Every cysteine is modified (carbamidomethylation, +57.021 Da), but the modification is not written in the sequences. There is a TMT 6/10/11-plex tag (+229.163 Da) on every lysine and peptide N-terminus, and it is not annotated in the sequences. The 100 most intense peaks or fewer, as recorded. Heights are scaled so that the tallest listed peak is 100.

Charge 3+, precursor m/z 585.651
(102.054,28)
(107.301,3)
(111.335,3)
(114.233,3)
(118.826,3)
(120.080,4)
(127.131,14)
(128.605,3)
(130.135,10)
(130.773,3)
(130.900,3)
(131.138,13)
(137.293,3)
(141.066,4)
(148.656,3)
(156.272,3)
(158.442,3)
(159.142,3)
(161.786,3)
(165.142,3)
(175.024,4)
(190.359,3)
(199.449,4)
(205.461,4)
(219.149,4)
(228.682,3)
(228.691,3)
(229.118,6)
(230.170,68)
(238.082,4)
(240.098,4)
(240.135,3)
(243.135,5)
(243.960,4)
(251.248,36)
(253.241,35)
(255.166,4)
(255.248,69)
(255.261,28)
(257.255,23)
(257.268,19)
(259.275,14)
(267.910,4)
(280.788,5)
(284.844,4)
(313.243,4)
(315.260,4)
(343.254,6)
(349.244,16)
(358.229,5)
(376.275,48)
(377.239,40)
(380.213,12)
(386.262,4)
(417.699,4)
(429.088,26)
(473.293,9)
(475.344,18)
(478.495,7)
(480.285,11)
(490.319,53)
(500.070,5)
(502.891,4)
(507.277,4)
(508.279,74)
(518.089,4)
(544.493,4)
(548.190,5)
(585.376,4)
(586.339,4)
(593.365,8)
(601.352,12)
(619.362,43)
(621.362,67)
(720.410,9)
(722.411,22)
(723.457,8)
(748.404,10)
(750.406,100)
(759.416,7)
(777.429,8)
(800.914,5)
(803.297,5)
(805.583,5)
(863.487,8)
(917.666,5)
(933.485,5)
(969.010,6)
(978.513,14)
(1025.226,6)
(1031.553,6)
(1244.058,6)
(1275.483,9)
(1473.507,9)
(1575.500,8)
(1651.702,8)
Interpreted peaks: y1 at 376.275, y2 at 490.319, y3 at 619.362, y4 at 720.410, y5 at 777.429, b1 at 377.239, b2 at 508.279, b3 at 621.362, b4 at 750.406, b5 at 863.487, b6 at 978.513, y2-NH3 at 473.293, y3-H2O at 601.352, y5-H2O at 759.416, y5-H2O 2+ at 380.213, a1 at 349.244, a2 at 480.285, a3 at 593.365, a4 at 722.411, LD internal at 229.118, LE internal at 243.135, imm E at 102.054, imm F at 120.080, intact tag at 230.170, tag reporter at 127.131, tag reporter at 130.135, tag reporter at 131.138
Ranking:
  FMLELDGTENK: 99%
Mods: only the fixed ones | Chemical formula: C72[13C]8H129N15[15N]2O24S | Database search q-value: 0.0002 | Taxon: Cyprinodon variegatus | Measured neutral mass: 1753.931 Da

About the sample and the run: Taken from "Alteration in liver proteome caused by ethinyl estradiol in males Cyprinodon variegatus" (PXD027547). Taxonomy: Cyprinodon variegatus. Sample conditions: run type: fraction series; material: liver; sex: male; TMT mix: 5 ethinyl estradiol 100 ng/L pools and 5 solvent control (DMSO) pools; time: 7 days exposure. The proteins underwent trypsin digestion. Spectrometer: LTQ Orbitrap Elite.